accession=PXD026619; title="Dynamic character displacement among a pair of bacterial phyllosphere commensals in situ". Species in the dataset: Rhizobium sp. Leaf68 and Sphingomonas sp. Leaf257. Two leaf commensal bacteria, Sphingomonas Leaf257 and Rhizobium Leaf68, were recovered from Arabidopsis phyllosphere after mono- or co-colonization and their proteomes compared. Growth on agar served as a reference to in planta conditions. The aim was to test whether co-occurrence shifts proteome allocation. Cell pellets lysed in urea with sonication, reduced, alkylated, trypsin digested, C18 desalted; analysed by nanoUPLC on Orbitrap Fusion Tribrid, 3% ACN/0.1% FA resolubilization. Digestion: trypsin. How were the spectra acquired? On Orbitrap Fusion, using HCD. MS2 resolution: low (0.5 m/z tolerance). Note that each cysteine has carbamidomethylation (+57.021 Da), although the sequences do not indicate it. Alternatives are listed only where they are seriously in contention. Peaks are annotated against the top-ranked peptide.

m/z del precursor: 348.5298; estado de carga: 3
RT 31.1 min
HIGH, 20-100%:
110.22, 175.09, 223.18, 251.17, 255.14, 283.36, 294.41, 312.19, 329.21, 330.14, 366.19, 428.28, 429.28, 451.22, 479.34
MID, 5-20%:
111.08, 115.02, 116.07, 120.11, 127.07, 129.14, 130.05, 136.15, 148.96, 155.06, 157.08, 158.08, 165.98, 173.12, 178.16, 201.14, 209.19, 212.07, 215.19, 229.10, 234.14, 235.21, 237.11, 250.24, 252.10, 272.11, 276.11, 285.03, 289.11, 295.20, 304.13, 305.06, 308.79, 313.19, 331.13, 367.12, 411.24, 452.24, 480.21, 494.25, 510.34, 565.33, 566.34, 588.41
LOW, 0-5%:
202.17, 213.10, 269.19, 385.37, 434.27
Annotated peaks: 175.09: y1 +R, 272.11: y2 +P, 329.21: y3 +G, 428.28: y4 +V, 565.33: y5 +H, 283.36: y5++, 251.17: b2 +HL, 366.19: b3 +D, 479.34: b4 +I, 308.79: b5++ +H, 157.08: y1-H2O, 158.08: y1-NH3, 255.14: y2-NH3, 312.19: y3-NH3, 223.18: a2, 110.22: imm(H), 367.12: b3 isotope, 429.28: y4 isotope, 480.21: b4 isotope, 566.34: y5 isotope
Candidates: {"HLDIHVGPR": "99%"}
Formula: C46H74N16O12; Theoretical neutral mass: 1042.5672 Da; Precursor mass error: +0.3 ppm; Matched intensity: 64%; Bond coverage: 7 of 8; Residues whose order the peaks leave open: H1-L2